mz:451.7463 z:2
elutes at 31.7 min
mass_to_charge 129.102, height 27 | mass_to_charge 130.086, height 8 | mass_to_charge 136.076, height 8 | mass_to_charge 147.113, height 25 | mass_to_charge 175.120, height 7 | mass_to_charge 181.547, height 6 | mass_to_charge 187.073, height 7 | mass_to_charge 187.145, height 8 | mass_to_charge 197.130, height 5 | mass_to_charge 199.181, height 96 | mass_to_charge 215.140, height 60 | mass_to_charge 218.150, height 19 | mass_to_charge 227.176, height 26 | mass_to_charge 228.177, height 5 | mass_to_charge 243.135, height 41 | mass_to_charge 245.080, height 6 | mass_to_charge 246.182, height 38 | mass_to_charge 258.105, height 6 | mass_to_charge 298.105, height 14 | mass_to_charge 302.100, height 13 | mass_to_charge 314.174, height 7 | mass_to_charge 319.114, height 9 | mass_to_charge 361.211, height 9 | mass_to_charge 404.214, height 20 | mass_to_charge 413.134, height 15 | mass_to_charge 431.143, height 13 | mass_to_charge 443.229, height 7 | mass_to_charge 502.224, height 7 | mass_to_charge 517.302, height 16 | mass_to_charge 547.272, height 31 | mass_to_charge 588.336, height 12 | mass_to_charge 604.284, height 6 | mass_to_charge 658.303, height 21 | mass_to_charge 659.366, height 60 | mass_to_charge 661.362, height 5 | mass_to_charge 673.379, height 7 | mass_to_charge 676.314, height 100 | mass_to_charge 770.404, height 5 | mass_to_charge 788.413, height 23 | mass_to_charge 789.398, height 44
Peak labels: 147.113 (y1), 246.182 (y2), 361.211 (y3), 547.272 (y5), 676.314 (y6), 789.398 (y7), 227.176 (b2), 129.102 (y1-H2O), 130.086 (y1-NH3), 658.303 (y6-H2O), 199.181 (a2), 443.229 (parent-NH3++), 187.073 (internal EG), 302.100 (internal GED), 431.143 (internal EGED)
Suggested sequence: LLEGEDVK (confidence 0.99)
Modifications: none
Chemical formula: C39H67N9O15
Error: +2.6 ppm
Share of listed intensity explained: 55%
Bonds covered: 6 of 7
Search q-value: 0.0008
Protein: Keratin, type I cytoskeletal 20 (KRT20, P35900)
Protein positions: 373-380
Taxon: Homo sapiens
Likely interfering peptide: LEAALGEAK [z=2] - 218.150 (y2), 243.135 (b2), 314.174 (b3), 404.214 (y4), 517.302 (y5), 588.336 (y6), 788.413 (y8)

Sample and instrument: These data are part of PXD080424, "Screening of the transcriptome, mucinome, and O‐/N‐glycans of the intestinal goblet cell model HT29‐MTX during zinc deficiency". Taxonomy: Homo sapiens. Enzymatic digestion was performed using trypsin. Instrument used: Orbitrap Eclipse. Fragmentation used: HCD.